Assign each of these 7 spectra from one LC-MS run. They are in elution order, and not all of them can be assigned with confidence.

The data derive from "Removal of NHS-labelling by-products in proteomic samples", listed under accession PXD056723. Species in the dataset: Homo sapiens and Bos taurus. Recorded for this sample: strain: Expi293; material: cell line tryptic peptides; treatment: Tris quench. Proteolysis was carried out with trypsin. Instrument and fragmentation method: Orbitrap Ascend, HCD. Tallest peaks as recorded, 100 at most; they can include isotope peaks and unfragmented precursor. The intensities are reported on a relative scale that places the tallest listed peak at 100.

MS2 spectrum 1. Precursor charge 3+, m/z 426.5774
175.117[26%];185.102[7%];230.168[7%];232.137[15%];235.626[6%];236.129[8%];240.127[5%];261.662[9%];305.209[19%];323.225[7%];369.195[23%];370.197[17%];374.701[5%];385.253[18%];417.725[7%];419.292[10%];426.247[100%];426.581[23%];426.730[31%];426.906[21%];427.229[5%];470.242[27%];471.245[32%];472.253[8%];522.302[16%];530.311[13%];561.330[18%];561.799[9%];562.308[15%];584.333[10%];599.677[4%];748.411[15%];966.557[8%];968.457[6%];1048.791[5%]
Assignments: none made
Proposed peptide: no peptide assigned

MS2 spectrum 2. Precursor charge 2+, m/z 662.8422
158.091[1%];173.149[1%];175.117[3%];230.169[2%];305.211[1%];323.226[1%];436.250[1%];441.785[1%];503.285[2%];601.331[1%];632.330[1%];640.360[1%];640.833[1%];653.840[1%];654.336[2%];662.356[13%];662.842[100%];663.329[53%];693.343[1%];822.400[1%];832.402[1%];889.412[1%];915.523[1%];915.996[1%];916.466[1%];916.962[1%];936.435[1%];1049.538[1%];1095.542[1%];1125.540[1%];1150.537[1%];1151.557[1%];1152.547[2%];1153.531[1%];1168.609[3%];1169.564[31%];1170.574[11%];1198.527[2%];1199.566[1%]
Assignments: y1+ = 175.117 | y4+ = 503.285 | y5+ = 632.330 | y7+ = 889.412 | b1+ = 436.250 | b3+ = 693.343 | b4+ = 822.400 | b5+ = 936.435 | b6+ = 1049.538 | y1-NH3+ = 158.091 | precursor-H2O++ = 653.840 | precursor-NH3++ = 654.336 | precursor++ = 662.842 | whole tag = 305.211
Proposed peptide: (tmtpro)-MQEENITR - very likely, 90%
Share of listed intensity explained: 47%; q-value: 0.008

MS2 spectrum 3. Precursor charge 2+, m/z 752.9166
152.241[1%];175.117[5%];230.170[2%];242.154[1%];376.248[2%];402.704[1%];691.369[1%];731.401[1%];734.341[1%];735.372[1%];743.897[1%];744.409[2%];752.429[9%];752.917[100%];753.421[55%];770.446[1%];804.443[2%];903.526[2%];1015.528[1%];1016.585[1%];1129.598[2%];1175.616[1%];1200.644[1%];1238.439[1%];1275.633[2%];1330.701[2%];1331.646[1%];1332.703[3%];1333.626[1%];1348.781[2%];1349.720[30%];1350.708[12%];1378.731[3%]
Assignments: y1+ = 175.117 | y9+ = 1015.528 | y10+ = 1129.598 | b1+ = 376.248 | b4+ = 691.369 | b5+ = 804.443 | b6+ = 903.526 | b7+ = 1016.585 | b10+ = 1330.701 | precursor-NH3++ = 744.409 | precursor++ = 752.917 | precursor++ isotope = 753.421
Proposed peptide: (tmtpro)-ANSNLVLQADR - very likely, 85%; or something else - long shot, 15%
Share of listed intensity explained: 70%; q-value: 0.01

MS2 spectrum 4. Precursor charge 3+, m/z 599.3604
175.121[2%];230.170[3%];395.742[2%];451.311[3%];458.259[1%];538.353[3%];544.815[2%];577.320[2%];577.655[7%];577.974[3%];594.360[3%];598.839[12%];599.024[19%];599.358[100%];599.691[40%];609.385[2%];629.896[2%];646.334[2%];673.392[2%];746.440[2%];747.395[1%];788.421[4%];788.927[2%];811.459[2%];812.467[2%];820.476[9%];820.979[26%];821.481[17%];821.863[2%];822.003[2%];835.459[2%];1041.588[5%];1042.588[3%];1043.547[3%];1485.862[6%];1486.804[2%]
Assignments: y1+ = 451.311 | y2+ = 538.353 | y3+ = 609.385 | b7++ = 544.815 | b8++ = 594.360 | b10++ = 673.392
Proposed peptide: (tmtpro)-IRDQLSAVASK(tmtpro) - likely, 65%; or something else - long shot, 35%

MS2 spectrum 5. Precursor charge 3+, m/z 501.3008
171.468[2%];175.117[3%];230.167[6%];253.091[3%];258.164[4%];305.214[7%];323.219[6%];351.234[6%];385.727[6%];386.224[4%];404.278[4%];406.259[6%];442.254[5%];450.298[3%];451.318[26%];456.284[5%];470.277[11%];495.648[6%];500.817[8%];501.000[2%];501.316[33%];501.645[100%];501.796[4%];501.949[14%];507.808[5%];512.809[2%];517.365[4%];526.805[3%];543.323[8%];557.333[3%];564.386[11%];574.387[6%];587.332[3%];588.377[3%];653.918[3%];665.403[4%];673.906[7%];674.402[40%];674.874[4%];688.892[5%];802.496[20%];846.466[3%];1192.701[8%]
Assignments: none made
Proposed peptide: no confident match

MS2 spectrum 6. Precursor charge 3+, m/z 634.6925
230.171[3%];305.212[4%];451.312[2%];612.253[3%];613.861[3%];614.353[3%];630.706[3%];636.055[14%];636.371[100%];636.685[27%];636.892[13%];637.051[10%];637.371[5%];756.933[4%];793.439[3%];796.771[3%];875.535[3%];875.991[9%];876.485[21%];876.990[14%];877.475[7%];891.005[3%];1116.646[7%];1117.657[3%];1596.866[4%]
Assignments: none made
Proposed peptide: no confident match

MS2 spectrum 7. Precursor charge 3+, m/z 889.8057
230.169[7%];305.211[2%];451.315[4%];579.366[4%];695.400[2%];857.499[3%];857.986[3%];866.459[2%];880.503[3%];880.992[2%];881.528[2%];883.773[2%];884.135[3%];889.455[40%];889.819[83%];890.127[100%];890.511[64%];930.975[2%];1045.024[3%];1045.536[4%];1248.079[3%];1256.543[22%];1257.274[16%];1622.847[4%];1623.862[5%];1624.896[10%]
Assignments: none made
Proposed peptide: unknown